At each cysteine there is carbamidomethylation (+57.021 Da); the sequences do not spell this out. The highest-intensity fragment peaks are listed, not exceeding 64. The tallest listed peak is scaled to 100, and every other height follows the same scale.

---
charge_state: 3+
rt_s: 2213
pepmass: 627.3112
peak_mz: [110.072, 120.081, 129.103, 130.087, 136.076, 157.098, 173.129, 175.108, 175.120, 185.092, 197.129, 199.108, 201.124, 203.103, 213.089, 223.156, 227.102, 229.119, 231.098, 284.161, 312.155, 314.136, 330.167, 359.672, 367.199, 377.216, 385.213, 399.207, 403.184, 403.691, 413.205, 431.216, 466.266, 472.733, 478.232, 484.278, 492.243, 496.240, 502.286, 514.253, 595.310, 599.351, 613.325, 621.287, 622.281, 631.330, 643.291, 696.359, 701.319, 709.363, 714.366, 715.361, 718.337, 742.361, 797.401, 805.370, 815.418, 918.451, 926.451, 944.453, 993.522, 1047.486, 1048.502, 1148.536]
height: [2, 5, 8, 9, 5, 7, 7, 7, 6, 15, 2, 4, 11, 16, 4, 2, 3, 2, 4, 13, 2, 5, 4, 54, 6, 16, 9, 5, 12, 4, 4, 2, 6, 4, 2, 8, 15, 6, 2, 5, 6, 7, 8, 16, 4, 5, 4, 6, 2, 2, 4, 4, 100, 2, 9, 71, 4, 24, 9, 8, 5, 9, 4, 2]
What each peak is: y1 (175.12); y3 (377.22); y4 (492.24); y5 (621.29); y6 (718.34); y6++ (359.67); y7 (805.37); y7++ (403.18); y8 (918.45); y9 (1047.49); y10 (1148.54); b2 (203.10); b5 (502.29); b6 (631.33); y6-NH3 (701.32); b2-H2O (185.09); b3-H2O (284.16); b4-H2O (385.21); b5-H2O (484.28); b6-H2O (613.33); b7-H2O (714.37); b8-H2O (815.42); b9-H2O (944.45); a2 (175.11); int TV-CO (173.13); int PE-CO (199.11); int TV (201.12); int ET-H2O (213.09); int PE (227.10); int VE (229.12); int ET (231.10); int TVE-H2O (312.16); int SPE (314.14); int TVE (330.17); int TVET (431.22)
Proposed sequence: TTVTVETTEISPEDTTR
Match confidence: 0.99
Modified residues: none; Elemental formula: C77H130N20O34; Error: +3.2 ppm; Taxon: Homo sapiens; Observed mass: 1878.912 Da

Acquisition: Origin (species): Homo sapiens. The method of fragmentation was HCD.